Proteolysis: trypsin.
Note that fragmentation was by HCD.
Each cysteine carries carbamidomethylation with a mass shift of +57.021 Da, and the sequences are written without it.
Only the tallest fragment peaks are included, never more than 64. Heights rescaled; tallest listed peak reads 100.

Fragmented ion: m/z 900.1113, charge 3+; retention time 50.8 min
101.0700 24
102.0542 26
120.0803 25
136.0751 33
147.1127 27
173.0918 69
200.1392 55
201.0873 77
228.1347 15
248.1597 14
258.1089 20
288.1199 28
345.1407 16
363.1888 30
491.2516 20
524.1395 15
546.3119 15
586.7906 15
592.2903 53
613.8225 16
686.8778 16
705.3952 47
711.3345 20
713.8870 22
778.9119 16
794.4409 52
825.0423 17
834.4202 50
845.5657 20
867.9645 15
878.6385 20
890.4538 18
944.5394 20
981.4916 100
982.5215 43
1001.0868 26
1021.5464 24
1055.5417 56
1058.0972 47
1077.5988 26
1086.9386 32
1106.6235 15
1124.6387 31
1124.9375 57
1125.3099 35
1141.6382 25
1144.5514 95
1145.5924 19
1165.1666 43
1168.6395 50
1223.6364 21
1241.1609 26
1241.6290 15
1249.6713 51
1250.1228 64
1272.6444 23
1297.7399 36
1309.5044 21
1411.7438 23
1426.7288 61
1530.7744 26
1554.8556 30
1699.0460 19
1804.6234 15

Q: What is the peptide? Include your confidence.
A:
- AESEQLARGLLEEQYFELTQESK (prob. 99%)

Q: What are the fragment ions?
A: 981.4916 [y8]; 1144.5514 [y9]; 201.0873 [b2]; 173.0918 [a2]; 1426.7288 [b13]; 1055.5417 [b10]; 592.2903 [y5]; 1168.6395 [b11]; 834.4202 [y7]; 136.0751 [Imm-Y]; 363.1888 [y3]; 288.1199 [b3]; 147.1127 [y1]; 102.0542 [Imm-E]; 120.0803 [Imm-F]; 101.0700 [Imm-Q]; 711.3345 [b7-H2O]; 491.2516 [y4]; 345.1407 [int(SEQ)]

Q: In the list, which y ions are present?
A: y1, y3, y4, y5, y7, y8 and y9.